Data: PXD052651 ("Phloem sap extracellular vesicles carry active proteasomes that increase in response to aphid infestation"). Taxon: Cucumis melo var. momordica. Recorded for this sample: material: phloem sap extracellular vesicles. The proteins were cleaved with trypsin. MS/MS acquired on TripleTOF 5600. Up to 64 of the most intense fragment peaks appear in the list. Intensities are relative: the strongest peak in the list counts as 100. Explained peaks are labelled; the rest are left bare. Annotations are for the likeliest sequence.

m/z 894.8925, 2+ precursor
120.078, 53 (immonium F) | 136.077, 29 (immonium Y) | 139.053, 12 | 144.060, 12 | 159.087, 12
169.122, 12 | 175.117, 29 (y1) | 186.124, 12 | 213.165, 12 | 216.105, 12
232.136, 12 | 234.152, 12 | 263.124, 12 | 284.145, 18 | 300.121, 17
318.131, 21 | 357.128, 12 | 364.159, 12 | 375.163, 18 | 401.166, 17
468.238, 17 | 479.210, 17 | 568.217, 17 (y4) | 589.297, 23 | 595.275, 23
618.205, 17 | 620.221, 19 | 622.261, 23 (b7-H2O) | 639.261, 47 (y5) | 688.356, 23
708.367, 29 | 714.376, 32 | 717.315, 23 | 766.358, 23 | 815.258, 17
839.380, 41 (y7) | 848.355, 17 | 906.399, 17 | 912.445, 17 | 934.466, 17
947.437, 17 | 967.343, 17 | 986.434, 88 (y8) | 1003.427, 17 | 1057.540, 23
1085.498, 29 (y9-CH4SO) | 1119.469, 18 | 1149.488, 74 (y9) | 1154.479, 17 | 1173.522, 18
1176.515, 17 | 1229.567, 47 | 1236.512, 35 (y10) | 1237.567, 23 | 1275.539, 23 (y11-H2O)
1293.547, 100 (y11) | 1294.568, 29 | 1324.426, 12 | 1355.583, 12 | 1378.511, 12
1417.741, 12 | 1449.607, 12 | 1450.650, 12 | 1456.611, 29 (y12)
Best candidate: GAFGYGSYFSLAMM[Oxidation]DR, probability 0.60 or GAFGYGSYFSLAM[Oxidation]MDR, probability 0.35
Too few site-determining ions to place the modification firmly.
Source protein: Proteasome subunit beta (E5676_scaffold434G00590, A0A5D3D072)
Residues: 129-144
Observed mass: 1787.770 Da